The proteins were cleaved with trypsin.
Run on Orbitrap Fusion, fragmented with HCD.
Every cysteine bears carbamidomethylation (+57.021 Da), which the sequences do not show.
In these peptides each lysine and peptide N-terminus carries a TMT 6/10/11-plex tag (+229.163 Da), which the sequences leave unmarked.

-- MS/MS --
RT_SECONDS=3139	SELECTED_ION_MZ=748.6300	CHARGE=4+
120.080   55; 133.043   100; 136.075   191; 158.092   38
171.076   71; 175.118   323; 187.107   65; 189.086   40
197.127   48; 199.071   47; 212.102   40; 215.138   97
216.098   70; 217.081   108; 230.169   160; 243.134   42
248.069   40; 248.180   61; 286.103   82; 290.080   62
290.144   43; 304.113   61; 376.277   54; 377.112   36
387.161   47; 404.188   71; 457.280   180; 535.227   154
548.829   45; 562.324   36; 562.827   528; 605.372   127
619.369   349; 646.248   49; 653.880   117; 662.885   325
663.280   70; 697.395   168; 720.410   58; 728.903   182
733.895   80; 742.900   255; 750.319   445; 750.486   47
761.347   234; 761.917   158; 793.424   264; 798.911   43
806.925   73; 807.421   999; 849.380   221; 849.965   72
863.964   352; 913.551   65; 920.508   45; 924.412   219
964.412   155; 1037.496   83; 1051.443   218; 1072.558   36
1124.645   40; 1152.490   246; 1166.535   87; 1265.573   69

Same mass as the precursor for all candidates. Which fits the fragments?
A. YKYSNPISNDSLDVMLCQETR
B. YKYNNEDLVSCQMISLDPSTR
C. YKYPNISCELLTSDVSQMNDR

Answer: C
How many b and y ions match? 5 for A, 4 for B and 22 for C.

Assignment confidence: 0.99
Explained peaks:
- immonium C(cam), 133.043
- immonium Y, 136.075
- y1-NH3, 158.092
- TS-H2O internal, 171.076
- y1, 175.118
- VS internal, 187.107
- TS internal, 189.086
- LT-H2O internal, 197.127
- PN internal, 212.102
- LT internal, 215.138
- SQ internal, 216.098
- tag ion, 230.169
- EL internal, 243.134
- SC internal, 248.069
- TSD-H2O internal, 286.103
- CE internal, 290.080
- y2, 290.144
- TSD internal, 304.113
- SCE internal, 377.112
- y3-NH3, 387.161
- y3, 404.188
- b3^2, 457.280
- y4, 535.227
- b5^2, 562.827
- b6^2, 619.369
- b7-H2O^2, 653.880
- b7^2, 662.885
- y5, 663.280
- b8-H2O^2, 733.895
- b8^2, 742.900
- y6, 750.319
- b2, 750.486
- b9-NH3^2, 798.911
- b9^2, 807.421
- y7, 849.380
- b10^2, 863.964
- b3, 913.551
- b11^2, 920.508
- y8, 964.412
- y9, 1051.443
- b5, 1124.645
- y10, 1152.490
- y11, 1265.573